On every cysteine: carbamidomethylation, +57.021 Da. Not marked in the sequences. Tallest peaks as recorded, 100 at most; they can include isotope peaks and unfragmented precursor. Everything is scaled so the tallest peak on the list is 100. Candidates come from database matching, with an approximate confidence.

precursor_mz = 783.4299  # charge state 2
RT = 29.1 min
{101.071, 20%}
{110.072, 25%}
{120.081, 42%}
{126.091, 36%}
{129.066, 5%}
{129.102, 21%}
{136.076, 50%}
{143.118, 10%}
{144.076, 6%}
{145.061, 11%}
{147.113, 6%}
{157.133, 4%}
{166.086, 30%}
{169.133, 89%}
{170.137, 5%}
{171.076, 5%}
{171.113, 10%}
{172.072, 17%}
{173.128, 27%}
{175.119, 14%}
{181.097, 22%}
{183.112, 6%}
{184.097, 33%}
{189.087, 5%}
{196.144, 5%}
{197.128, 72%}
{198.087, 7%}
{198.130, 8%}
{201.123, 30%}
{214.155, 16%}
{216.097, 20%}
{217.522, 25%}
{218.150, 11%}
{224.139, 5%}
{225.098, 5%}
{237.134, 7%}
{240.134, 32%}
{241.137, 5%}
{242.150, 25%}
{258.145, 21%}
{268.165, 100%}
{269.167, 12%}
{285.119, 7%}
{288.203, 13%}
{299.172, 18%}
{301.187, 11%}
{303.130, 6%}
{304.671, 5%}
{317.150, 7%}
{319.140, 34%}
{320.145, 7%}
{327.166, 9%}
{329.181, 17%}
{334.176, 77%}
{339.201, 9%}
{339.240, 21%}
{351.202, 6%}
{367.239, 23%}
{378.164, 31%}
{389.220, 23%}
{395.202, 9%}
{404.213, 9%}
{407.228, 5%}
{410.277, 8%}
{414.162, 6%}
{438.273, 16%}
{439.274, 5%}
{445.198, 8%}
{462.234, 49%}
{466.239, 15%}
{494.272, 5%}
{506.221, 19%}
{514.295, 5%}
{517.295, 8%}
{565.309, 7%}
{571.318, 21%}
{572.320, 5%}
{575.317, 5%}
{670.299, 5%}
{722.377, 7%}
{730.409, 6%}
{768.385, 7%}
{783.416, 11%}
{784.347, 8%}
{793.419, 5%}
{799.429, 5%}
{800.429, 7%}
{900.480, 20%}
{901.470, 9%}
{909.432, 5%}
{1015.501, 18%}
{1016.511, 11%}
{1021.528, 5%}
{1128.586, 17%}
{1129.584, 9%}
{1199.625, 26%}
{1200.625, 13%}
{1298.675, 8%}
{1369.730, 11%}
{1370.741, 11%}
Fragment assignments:
a2: 169.133
a2 iso1: 170.137
y1: 175.119
b2: 197.128
b2 iso1: 198.130
AVA internal: 242.150
b3: 268.165
b3 iso1: 269.167
y2: 288.203
a5: 410.277
b5: 438.273
b5 iso1: 439.274
y4: 514.295
y5: 571.318
y5 iso1: 572.320
b11^2: 575.317
y6: 799.429
y7: 900.480
y8: 1015.501
y8 iso1: 1016.511
y9: 1128.586
y9 iso1: 1129.584
y10: 1199.625
y10 iso1: 1200.625
y12: 1369.730
y12 iso1: 1370.741
Suggested sequence: PVAVALDTK(succ)GPEIR
ID confidence: 90%
PTMs: succinylation on K9
Mass error: -0.5 ppm
Backbone bonds with an ion: 12 of 13

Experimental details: The sample was taken from Mus musculus. Conditions of this sample: strain: C57BL/6; material: brain tissue; treatment: sham (saline injection); time: 3 days after surgery; extract: succinyllysine-enriched peptides. Digested with trypsin. Peptides were fragmented with HCD and the spectra were recorded on Q Exactive HF.